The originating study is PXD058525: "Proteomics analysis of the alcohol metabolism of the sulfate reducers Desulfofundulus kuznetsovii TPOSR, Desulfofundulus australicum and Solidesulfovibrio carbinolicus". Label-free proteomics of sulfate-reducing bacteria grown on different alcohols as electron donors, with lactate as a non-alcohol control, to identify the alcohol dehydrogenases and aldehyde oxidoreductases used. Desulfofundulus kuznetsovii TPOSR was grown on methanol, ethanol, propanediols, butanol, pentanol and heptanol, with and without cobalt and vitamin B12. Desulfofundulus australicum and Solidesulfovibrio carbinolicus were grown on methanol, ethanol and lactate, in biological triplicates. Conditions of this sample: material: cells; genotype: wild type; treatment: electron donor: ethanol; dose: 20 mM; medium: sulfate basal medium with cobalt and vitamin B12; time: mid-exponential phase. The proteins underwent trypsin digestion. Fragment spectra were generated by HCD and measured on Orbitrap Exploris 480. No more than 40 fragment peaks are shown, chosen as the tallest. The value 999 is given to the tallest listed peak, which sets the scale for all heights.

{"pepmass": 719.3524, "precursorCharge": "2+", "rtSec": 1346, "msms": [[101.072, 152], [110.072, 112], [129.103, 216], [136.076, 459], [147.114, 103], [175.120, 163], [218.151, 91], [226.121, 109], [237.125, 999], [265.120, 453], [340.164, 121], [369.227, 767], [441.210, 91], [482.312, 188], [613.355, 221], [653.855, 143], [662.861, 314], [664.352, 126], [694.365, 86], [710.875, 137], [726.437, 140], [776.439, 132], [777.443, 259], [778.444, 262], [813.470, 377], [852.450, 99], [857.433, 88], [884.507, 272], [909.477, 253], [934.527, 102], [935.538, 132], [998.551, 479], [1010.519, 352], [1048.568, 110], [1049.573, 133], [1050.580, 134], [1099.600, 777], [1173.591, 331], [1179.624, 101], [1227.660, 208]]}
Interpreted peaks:
y1-H2O: 129.10
Imm-Y: 136.08
y1: 147.11
y2: 218.15
a2: 237.13
b2: 265.12
y8: 852.45
y9: 909.48
y10: 1010.52
y11: 1173.59
Top candidate: TYYTGSAEAYIAK, probability 99%
Chemical formula: C66H96N14O22
Mass error: +5.5 ppm
Explained intensity: 34%
Protein match: Glycosyl transferase (C3Y92_03585, A0A4V0YQI0)
Observed mass: 1436.690 Da
Stretches of unproven order: T1-Y2, S6-I11
Further peaks fit a co-eluting peptide: NPQTNASIMLPPR (2+), giving y1 175.12, b3 340.16, y3 369.23, b4 441.21, y4 482.31, y5 613.36, y6 726.44, y7 813.47, y8 884.51, y9 998.55, y10 1099.60, y11 1227.66